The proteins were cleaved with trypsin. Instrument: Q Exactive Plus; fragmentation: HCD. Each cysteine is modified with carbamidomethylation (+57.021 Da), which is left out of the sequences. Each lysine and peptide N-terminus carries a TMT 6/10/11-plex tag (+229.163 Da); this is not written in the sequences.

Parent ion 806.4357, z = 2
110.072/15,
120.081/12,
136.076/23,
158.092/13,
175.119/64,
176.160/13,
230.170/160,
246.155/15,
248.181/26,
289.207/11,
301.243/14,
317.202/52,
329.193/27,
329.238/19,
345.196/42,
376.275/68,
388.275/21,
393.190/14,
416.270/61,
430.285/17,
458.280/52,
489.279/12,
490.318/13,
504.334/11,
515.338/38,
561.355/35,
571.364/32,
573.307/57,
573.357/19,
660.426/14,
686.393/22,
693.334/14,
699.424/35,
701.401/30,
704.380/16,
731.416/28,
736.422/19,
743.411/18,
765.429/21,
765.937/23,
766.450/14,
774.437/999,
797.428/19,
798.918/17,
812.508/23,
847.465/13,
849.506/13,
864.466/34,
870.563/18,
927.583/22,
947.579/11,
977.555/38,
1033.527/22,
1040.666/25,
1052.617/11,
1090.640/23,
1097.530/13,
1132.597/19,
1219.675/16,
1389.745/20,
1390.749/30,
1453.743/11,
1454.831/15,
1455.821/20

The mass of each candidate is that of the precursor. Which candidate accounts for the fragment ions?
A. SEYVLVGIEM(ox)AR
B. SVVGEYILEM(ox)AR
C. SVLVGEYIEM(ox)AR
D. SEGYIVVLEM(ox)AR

Select B (SVVGEYILEM(ox)AR). The b and y ion matches total 7 for A, 12 for B, 8 for C and 7 for D.

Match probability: 0.99
Peak assignments:
* 175.119 = y1 +R
* 246.155 = y2 +A
* 393.190 = y3 +M(ox)
* 1097.530 = y9
* 317.202 = b1 +S
* 416.270 = b2 +V
* 515.338 = b3 +V
* 701.401 = b5 +GE
* 864.466 = b6 +Y
* 977.555 = b7 +I
* 1090.640 = b8 +L
* 1219.675 = b9 +E
* 158.092 = y1-NH3
* 329.193 = y3-CH4SO
* 847.465 = y7-CH4SO
* 1033.527 = y9-CH4SO
* 1132.597 = y10-CH4SO
* 289.207 = a1
* 388.275 = a2
* 774.437 = precursor-CH4SO^2
* 797.428 = precursor-H2O^2
* 136.076 = imm. Y
* 230.170 = whole tag
Another precursor seems to contribute: VEDLGPIVGGAK/2 at m/z 806.99, with y1 376.275, b2 458.280, y3 504.334, y4 561.355, b3 573.307, y5 660.426, b4 686.393, b5 743.411, y7 870.563, y8 927.583, y9 1040.666, b8 1052.617